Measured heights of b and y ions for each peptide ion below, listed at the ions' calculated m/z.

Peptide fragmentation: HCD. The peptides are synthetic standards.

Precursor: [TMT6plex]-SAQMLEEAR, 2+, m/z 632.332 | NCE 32
1089.54(460) "b8" / 1018.51(999) "b7" / 947.46(400) "y8" / 889.47(939) "b6" / 876.42(230) "y7" / 760.42(649) "b5"
748.37(210) "y6" / 647.34(919) "b4" / 617.33(230) "y5" / 516.30(529) "b3" / 504.24(90) "y4" / 388.24(260) "b2"
375.20(509) "y3" / 317.20(350) "b1" / 246.16(879) "y2" / 175.12(969) "y1"

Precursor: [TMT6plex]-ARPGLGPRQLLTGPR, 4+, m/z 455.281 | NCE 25
784.47(340) "y7" / 773.97(110) "b13^2" / 681.40(689) "y13^2" / 656.41(230) "y6" / 632.88(80) "y12^2" / 604.37(120) "y11^2"
548.67(210) "b14^3" / 547.83(370) "y10^2" / 543.32(430) "y5" / 519.31(180) "y9^2" / 517.82(210) "b8^2" / 516.32(999) "b13^3"
497.31(240) "b12^3" / 463.63(210) "b11^3" / 454.61(260) "y13^3" / 430.24(989) "y4" / 425.93(90) "b10^3" / 391.25(140) "b6^2"
388.24(240) "b9^3" / 345.55(929) "b8^3" / 329.19(230) "y3" / 306.19(40) "b4^2" / 272.17(80) "y2" / 229.16(559) "b2^2"
215.62(50) "y4^2" / 175.12(170) "y1"

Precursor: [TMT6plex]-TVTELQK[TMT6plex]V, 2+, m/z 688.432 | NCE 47
946.58(110) "y6" / 901.52(110) "b6" / 845.53(60) "y5" / 773.46(230) "b5" / 716.49(100) "y4" / 660.38(769) "b4"
603.40(240) "y3" / 531.33(420) "b3" / 475.34(370) "y2" / 430.29(460) "b2" / 331.22(999) "b1"

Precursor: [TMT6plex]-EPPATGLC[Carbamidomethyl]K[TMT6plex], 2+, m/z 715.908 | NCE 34
1072.60(539) "y8" / 975.55(160) "y7" / 895.51(20) "b7" / 878.50(80) "y6" / 807.46(90) "y5" / 782.42(20) "b6"
725.40(20) "b5" / 706.41(110) "y4" / 649.39(50) "y3" / 624.36(40) "b4" / 536.80(989) "y8^2" / 536.31(150) "y2"
488.28(120) "y7^2" / 456.27(120) "b2" / 404.23(10) "y5^2" / 376.28(130) "y1" / 359.21(999) "b1"

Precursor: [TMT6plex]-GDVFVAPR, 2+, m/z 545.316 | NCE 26
915.51(90) "b7" / 818.46(999) "b6" / 803.44(60) "y7" / 747.42(549) "b5" / 688.41(869) "y6" / 648.36(320) "b4"
589.35(140) "y5" / 501.29(180) "b3" / 442.28(70) "y4" / 402.22(809) "b2" / 343.21(100) "y3" / 287.19(80) "b1"
272.17(240) "y2" / 175.12(270) "y1"

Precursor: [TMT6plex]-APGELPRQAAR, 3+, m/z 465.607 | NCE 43
1094.61(10) "y10" / 1078.62(10) "b8" / 811.49(20) "y7" / 794.46(80) "b6" / 698.41(60) "y6" / 697.41(110) "b5"
610.85(60) "b10^2" / 584.32(999) "b4" / 575.33(70) "b9^2" / 547.81(579) "y10^2" / 539.81(150) "b8^2" / 499.28(50) "y9^2"
475.78(100) "b7^2" / 455.28(440) "b3" / 445.25(230) "y4" / 406.25(440) "y7^2" / 398.26(20) "b2" / 349.71(170) "y6^2"
317.19(120) "y3" / 301.21(809) "b1" / 246.16(70) "y2" / 175.12(709) "y1"

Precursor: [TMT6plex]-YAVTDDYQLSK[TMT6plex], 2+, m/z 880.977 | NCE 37
1368.72(90) "y10" / 1298.65(40) "b9" / 1297.68(70) "y9" / 1198.62(140) "y8" / 1185.56(140) "b8" / 1097.57(70) "y7"
1057.50(90) "b7" / 982.54(120) "y6" / 894.44(360) "b6" / 867.51(180) "y5" / 779.41(190) "b5" / 704.45(110) "y4"
664.39(70) "b4" / 576.39(210) "y3" / 563.34(210) "b3" / 464.27(430) "b2" / 463.31(310) "y2" / 393.23(350) "b1"
376.28(999) "y1"

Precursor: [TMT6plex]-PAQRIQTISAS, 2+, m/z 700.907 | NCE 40
1137.69(34) "b8" / 1074.59(126) "y10" / 1024.61(161) "b7" / 1003.55(80) "y9" / 923.56(92) "b6" / 875.49(57) "y8"
795.50(80) "b5" / 682.42(103) "b4" / 648.39(241) "b10^2" / 612.87(850) "b9^2" / 569.35(505) "b8^2" / 526.32(436) "b3"
512.81(999) "b7^2" / 462.28(539) "b6^2" / 398.26(689) "b2" / 264.12(69) "y3" / 177.09(195) "y2" / 106.05(126) "y1"

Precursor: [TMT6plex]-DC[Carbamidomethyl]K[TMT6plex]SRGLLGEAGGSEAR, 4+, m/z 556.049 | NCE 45
1116.56(60) "y12" / 1059.54(50) "y11" / 946.46(100) "y10" / 880.48(70) "b13^2" / 851.97(60) "b12^2" / 833.37(230) "y9"
823.46(50) "b11^2" / 787.94(170) "b10^2" / 776.35(80) "y8" / 723.42(70) "b9^2" / 647.31(350) "y7" / 626.33(60) "y16^3"
587.32(190) "b13^3" / 581.82(80) "b6^2" / 576.27(549) "y6" / 568.32(140) "b12^3" / 553.31(50) "b5^2" / 549.31(100) "b11^3"
525.63(290) "b10^3" / 519.25(180) "y5" / 482.61(70) "b9^3" / 475.26(140) "b4^2" / 462.23(80) "y4" / 431.75(160) "b3^2"
388.22(40) "b6^3" / 375.20(90) "y3" / 369.21(80) "b5^3" / 345.20(450) "b1" / 246.16(999) "y2" / 231.62(30) "y4^2"
175.12(989) "y1"

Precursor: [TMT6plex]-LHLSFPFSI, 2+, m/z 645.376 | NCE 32
1071.62(90) "b7" / 924.55(30) "b6" / 827.50(999) "b5" / 680.43(480) "b4" / 610.32(80) "y5" / 593.40(240) "b3"
579.83(80) "b8^2" / 536.31(110) "b7^2" / 480.31(270) "b2" / 463.26(440) "y4" / 462.78(390) "b6^2" / 414.25(490) "b5^2"
366.20(60) "y3" / 343.25(90) "b1" / 340.72(260) "b4^2" / 219.13(190) "y2" / 132.10(50) "y1"